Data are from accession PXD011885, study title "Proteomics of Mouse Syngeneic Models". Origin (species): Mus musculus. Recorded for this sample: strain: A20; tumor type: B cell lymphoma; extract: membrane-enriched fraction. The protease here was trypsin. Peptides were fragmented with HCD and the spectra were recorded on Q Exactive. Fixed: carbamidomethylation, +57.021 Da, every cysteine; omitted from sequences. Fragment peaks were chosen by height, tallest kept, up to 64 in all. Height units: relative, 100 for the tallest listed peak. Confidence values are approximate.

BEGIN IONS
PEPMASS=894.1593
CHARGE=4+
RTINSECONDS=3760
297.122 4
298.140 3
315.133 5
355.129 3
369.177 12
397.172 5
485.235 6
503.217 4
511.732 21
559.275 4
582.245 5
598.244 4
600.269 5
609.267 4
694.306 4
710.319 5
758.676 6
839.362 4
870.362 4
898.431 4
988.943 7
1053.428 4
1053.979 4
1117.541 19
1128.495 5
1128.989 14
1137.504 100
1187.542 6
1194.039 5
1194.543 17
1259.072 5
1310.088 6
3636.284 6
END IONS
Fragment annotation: y10+ (1117.54) | y10++ (559.28) | y18++ (988.94) | y21++ +PAE (1137.50) | y21+++ (758.68) | y22++ +L (1194.04) | b3+ +QAD (315.13) | b5+ +VA (485.24) | b6+ +D (600.27) | y11-NH3+ (1187.54) | y21-H2O++ (1128.50) | y21-NH3++ (1128.99) | b3-H2O+ (297.12) | b4-NH3+ (397.17) | b6-H2O+ (582.25) | b7-H2O+ (710.32) | b8-NH3+ (839.36) | int(PAE) (298.14)
Likeliest peptide: QADVADQQTTELPAENGETENQSPASEEEKEAK
Match probability: 60%
Lower-ranked matches: another sequence or form (40%)